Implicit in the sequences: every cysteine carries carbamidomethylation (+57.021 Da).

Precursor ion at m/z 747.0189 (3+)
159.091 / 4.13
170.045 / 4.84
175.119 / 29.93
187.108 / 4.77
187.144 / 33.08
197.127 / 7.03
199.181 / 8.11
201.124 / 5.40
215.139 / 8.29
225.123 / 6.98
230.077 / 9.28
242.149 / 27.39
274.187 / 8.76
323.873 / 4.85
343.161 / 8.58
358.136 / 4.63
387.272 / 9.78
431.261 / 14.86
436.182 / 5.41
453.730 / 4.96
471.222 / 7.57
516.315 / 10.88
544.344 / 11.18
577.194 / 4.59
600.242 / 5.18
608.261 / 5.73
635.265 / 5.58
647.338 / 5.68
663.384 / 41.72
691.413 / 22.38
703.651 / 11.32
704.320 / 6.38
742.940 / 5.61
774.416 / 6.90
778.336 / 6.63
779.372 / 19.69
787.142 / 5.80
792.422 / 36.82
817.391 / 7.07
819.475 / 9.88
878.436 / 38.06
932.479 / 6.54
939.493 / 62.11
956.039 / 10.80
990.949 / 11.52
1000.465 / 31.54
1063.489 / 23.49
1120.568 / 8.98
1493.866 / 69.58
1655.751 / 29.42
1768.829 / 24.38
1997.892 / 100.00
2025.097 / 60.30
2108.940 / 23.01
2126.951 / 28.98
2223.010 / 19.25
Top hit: IQNDIYCENKFEFELVR with a sodium ion in place of a proton (+21.982 Da); the site is not settled
Match probability: 90%
Observed mass: 2238.035 Da
Interpreted peaks: y1 (175.12) | y2 (274.19) | y3 (387.27) | y4 (516.32) | y5 (663.38) | y6 (792.42) | y7 (939.49) | y12 (1655.75) | y13 (1768.83) | y15 (1997.89) | y16(2+) (1063.49) | b2 (242.15) | b4 (471.22) | y6-H2O (774.42) | y15-NH3(2+) (990.95) | y16-NH3 (2108.94) | b2-NH3 (225.12) | internal ND (230.08) | internal NDI (343.16) | internal QND (358.14)

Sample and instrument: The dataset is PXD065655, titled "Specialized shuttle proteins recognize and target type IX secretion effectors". The analysed material came from Flavobacterium johnsoniae. Conditions of this sample: strain: CJ1827 (streptomycin-resistant derivative of ATCC 17061); material: cell lysate; medium: Casitone Yeast Extract (CYE); extract: anti-GFP co-immunoprecipitation after DSSO cross-linking. The enzyme used for digestion was trypsin. The mass spectrometer used for acquisition was Q Exactive Plus. Processing: isotope clusters collapsed and converted to charge 1; other peaks left as measured.